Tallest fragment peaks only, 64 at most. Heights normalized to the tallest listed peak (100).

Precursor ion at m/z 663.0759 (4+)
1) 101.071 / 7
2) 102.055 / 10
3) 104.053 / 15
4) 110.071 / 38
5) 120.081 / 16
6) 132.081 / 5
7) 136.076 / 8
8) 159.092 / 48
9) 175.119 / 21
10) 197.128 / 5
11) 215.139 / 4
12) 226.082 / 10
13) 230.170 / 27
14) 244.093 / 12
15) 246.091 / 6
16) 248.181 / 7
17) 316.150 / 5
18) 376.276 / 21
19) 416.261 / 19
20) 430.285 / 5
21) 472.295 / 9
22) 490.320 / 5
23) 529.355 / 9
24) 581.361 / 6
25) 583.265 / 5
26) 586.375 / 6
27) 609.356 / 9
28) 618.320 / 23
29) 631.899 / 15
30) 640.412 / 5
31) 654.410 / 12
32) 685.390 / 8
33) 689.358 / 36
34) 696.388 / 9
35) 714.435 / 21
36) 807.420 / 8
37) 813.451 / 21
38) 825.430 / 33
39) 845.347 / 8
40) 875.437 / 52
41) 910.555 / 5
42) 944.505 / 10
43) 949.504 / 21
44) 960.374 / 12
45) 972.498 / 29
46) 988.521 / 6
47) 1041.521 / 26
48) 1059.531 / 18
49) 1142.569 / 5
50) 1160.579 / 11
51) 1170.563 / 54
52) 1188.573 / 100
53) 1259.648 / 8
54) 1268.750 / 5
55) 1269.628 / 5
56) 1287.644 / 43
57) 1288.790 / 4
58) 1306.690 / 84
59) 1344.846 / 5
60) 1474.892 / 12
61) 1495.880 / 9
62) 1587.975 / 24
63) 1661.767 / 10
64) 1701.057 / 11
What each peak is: 175.12 y1 +R, 416.26 y3 +QI, 618.32 y5 +SD, 689.36 y6 +A, 875.44 y7 +W, 988.52 y8 +I, 472.30 b2 +(tmt)-EL, 609.36 b3 +H, 696.39 b4 +S, 825.43 b5 +E, 972.50 b6 +F, 1059.53 b7 +S, 1188.57 b8 +E, 1287.64 b9 +V, 1661.77 b12 +MNE, 807.42 b5-18, 1041.52 b7-18, 1170.56 b8-18, 1269.63 b9-18, 581.36 a3, 944.51 a6, 1160.58 a8, 1259.65 a9, 226.08 int NE-18, 244.09 int NE, 246.09 int MN, 316.15 int SEV, 101.07 imm Q, 102.06 imm E, 104.05 imm M, 110.07 imm H, 120.08 imm F, 159.09 imm W, 230.17 whole tag
Candidates, best first:
  (tmt)-ELHSEFSEVMNEIWASDQIR 99%
Mods: a TMT 6/10/11-plex tag on the N-terminus | Elemental formula: C113[13C]4H178N29[15N]O38S | Calculated mass: 2648.2744 Da | Matched intensity: 67% | Backbone bonds with an ion: 14 of 19 | Source protein: Trifunctional enzyme subunit alpha, mitochondrial (HADHA, P40939) | Protein positions: 67-86 | Organism: Homo sapiens

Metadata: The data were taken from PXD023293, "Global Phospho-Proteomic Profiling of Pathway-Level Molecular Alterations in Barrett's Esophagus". Sample from Homo sapiens. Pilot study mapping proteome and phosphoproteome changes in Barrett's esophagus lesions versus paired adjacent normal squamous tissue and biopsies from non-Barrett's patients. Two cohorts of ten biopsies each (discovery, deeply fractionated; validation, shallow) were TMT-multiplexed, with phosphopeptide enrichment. Proteolysis was carried out with trypsin. The measurements were made on Q Exactive HF-X. The software merged each recognised isotope cluster into one peak at charge 1.